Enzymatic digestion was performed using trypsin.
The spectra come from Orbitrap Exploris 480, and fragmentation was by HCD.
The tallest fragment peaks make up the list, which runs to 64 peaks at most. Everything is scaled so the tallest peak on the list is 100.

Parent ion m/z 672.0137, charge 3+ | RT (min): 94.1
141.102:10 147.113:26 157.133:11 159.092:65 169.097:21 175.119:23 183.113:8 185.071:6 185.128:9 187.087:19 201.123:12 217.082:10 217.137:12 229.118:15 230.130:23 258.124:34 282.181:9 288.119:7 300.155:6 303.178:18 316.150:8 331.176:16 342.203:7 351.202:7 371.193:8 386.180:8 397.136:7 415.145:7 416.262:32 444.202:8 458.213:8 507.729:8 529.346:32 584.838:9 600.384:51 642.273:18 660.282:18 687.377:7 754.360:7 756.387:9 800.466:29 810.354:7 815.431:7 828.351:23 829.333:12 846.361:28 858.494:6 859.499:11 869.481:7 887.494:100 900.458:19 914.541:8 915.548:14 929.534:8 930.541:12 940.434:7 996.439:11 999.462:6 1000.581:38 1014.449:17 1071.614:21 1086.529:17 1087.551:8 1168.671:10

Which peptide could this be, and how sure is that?
QSESLDWPALSEAALLQR (confident, 99%)

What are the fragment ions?
mz,ion
887.494,y8+
159.092,W immonium
600.384,y5+
1000.581,y9+
416.262,y3+
529.346,y4+
800.466,y7+
846.361,b7+
175.119,y1+
828.351,b7-H2O+
169.097,int PA
1071.614,y10+
660.282,b6+
642.273,b6-H2O+
303.178,y2+
1014.449,b9+
229.118,int LD
829.333,b7-NH3+
201.123,int SL
157.133,int AL-CO
996.439,b9-H2O+
1168.671,y11+
217.082,int SE
141.102,int PA-CO
282.181,int PAL
584.838,y11++
185.128,int AL
316.150,int SLD
183.113,int SL-H2O
288.119,int SEA
415.145,b4-NH3+
869.481,y8-H2O+

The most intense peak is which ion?
The identity of the m/z 887.494 peak is y8+: the last 8 residues (SEAALLQR), charge 1+.

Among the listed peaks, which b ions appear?
b6, b7 and b9.

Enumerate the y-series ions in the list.
y1, y2, y3, y4, y5, y7, y8, y9, y10 and y11.